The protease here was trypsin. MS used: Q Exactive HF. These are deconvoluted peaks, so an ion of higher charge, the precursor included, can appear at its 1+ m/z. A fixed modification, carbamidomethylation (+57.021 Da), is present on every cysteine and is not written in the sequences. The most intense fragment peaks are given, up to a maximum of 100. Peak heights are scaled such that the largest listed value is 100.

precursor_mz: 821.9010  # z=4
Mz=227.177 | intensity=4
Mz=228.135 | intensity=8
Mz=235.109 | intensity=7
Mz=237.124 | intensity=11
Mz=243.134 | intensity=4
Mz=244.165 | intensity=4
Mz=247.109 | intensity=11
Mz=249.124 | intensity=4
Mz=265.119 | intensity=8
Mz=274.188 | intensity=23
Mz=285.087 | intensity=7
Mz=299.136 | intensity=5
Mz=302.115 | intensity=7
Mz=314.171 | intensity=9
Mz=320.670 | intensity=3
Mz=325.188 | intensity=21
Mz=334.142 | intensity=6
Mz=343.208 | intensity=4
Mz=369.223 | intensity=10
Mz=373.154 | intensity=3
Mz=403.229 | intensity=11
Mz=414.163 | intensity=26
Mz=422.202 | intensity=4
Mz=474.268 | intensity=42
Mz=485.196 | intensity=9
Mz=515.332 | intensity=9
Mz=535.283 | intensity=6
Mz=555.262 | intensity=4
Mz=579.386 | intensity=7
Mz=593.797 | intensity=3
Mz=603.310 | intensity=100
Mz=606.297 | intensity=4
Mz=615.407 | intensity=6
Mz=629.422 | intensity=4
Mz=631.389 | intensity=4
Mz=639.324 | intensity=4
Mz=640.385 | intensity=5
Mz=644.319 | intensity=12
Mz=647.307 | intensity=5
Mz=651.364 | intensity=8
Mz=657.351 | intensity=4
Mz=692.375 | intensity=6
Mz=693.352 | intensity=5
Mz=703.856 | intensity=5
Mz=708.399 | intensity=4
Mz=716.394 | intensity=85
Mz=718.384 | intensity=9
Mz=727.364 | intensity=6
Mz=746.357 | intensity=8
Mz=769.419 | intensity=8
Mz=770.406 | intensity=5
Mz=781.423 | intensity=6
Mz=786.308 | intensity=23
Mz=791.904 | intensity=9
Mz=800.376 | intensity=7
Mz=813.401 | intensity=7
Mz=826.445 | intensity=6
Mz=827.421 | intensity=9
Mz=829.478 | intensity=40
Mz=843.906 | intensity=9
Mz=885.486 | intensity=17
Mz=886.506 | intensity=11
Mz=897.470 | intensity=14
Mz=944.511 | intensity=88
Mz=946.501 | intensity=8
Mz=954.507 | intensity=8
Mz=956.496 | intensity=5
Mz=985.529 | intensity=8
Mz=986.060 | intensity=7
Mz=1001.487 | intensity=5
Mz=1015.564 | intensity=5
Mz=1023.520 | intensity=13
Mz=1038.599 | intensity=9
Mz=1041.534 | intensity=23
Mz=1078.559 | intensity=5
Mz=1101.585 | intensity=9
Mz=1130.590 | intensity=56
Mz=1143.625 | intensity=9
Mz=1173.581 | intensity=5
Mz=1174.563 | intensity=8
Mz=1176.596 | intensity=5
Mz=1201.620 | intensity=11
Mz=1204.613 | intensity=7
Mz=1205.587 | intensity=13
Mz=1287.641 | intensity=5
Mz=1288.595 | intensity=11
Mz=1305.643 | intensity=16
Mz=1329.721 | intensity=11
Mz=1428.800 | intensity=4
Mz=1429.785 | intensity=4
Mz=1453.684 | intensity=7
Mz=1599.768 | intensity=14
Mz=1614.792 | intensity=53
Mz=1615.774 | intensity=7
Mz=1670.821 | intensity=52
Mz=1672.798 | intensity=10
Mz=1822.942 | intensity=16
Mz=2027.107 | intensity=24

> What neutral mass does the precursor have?
In daltons, 3283.575, from (m/z − 1.00728) × 4.

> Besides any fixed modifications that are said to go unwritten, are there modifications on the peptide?
No.

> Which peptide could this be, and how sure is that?
LRQEIEGAGSYTFFAPSNDAWDLLEAEVR - 99%

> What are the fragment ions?
274.188 is y2, 403.229 is y3, 474.268 is y4, 603.310 is y5, 716.394 is y6, 829.478 is y7, 944.511 is y8, 1130.590 is y9, 1201.620 is y10, 1614.792 is y14, 640.385 is b5, 769.419 is b6, 826.445 is b7, 897.470 is b8, 954.507 is b9, 1041.534 is b10, 1204.613 is b11, 1305.643 is b12, 1599.768 is b14, 1670.821 is b15, 1023.520 is b10-18, 593.797 is b11-18(2+), 1287.641 is b12-18, 1288.595 is b12-17, 644.319 is b12-18(2+), 1176.596 is a11, 227.177 is int LL, 237.124 is int YT-28, 243.134 is int EI, 247.109 is int YT-18, 249.124 is int TF, 265.119 is int YT, 299.136 is int PSN, 302.115 is int WD, 314.171 is int LEA, 373.154 is int DAW, 414.163 is int PSND

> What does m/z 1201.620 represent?
It is y10 at m/z 1201.620: the last 10 residues (AWDLLEAEVR), charge 1+.